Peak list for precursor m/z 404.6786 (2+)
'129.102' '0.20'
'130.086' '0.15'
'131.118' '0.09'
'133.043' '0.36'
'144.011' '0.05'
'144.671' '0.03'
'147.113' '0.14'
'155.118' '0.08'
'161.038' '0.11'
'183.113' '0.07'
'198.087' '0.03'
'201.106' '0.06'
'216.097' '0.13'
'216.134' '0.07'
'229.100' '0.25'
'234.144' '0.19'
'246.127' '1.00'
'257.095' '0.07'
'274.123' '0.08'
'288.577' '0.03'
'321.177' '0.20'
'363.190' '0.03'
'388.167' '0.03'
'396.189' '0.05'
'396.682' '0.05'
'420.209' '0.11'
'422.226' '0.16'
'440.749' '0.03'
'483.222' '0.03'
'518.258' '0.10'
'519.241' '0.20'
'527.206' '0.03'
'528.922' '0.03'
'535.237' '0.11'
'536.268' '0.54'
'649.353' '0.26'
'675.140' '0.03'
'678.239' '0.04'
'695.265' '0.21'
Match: LC[Carbamidomethyl]DGTDK
Posterior probability: 0.98
Modified residues: carbamidomethylation on C2 | Molecular formula: C31H53N9O14S | Theoretical neutral mass: 807.3433 Da | Share of listed intensity explained: 45% | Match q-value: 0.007 | Protein: T-complex protein 1 subunit zeta (LOC113496326, A0A7E5VT10) | Protein's organism: Trichoplusia ni | Measured neutral mass: 807.343 Da
Interpreted peaks:
129.102	y_1-H2O
130.086	y_1-NH3
133.043	immonium C(cam)
147.113	y_1
246.127	a_2
274.123	b_2
363.190	y_3
420.209	y_4
535.237	y_5
678.239	y_6-NH3
695.265	y_6

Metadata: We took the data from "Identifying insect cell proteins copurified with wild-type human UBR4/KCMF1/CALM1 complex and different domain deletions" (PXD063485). The sample material stems from Trichoplusia ni. Experimental condition: strain: High Five cells; material: purified recombinant human UBR4/KCMF1/CALM1 complex with copurified insect proteins; extract: HisTrap affinity and size-exclusion purification. Peptides were produced with trypsin as the protease. These are HCD spectra acquired on Orbitrap Exploris 480.